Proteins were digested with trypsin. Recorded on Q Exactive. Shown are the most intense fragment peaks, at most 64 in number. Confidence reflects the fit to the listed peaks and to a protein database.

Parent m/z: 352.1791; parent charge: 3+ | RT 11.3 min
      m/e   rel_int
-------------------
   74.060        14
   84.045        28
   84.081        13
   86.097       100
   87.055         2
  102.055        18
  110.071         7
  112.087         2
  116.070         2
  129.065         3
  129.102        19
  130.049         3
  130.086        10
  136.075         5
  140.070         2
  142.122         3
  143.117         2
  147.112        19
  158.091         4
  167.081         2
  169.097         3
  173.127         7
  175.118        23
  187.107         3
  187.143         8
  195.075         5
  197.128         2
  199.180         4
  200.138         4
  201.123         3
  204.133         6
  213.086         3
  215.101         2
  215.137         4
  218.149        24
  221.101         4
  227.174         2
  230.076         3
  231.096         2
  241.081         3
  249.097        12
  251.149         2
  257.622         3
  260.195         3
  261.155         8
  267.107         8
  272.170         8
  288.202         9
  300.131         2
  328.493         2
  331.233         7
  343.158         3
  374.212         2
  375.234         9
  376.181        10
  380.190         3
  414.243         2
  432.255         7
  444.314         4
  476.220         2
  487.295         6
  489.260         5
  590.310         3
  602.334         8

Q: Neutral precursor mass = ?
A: 1053.515 Da, i.e. (m/z − 1.00728) × 3.

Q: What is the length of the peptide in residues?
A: Residue count: 9.

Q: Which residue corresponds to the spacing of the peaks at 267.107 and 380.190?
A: gap=113.083; residue=leucine or isoleucine (L/I); residue mass=113.084

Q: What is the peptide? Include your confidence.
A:
#1 EHINEGSIR - confident, 99%

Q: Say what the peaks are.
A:
86.097 imm L/I
84.045 imm E-H2O
175.118 y1
102.055 a1
249.097 b2-H2O
288.202 y2
375.234 y3
267.107 b2
432.255 y4
173.127 SI-CO internal
110.071 imm H
158.091 y1-NH3
380.190 b3
201.123 SI internal
251.149 HI internal
414.243 y4-H2O
87.055 imm N
476.220 b4-H2O
112.087 imm R-NH3

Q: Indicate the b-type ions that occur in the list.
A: b2 and b3.

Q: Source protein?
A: C-methyltransferase (NITMOv2_3502, A0A0K2GGB2), residues 253 to 261.

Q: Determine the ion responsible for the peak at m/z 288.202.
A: Peak m/z 288.202 -> y2: the last 2 residues (IR), charge 1+.